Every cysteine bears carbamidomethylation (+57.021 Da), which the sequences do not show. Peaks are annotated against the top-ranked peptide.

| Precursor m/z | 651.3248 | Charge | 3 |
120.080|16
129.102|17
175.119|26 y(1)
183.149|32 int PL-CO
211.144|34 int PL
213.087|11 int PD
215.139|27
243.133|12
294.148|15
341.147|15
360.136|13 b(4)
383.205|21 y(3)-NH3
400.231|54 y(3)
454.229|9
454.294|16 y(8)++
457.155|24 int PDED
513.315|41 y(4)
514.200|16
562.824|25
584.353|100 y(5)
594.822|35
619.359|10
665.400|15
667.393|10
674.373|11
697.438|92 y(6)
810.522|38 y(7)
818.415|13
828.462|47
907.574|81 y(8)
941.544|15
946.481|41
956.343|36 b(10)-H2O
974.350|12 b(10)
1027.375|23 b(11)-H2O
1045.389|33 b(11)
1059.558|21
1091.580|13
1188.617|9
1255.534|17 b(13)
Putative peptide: AAGCPDEDASAPLLALPQR
P(correct): 99%
Competing matches: n/a
Molecular formula: C82H134N24O29S | Calculated monoisotopic mass: 1950.9469 Da | Precursor mass error: +2.9 ppm | Cleavages seen: 9 of 18 | Source protein: Signal recognition particle subunit SRP68 (TGME49_258070, S8F3W3) | Organism: Toxoplasma gondii | Neutral mass: 1950.953 Da | Order not fixed by the main ion series: A1-C4, P5-S10, P17-Q18

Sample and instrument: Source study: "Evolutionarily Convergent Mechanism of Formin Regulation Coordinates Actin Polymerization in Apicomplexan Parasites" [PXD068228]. Biological source: Toxoplasma gondii ME49. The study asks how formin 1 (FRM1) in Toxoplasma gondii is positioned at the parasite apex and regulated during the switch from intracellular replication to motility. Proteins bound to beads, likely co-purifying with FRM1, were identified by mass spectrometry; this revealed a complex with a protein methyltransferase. The sample: strain: ME49; extract: in-gel tryptic digest. Proteins were digested with trypsin. Instrument = Orbitrap Eclipse.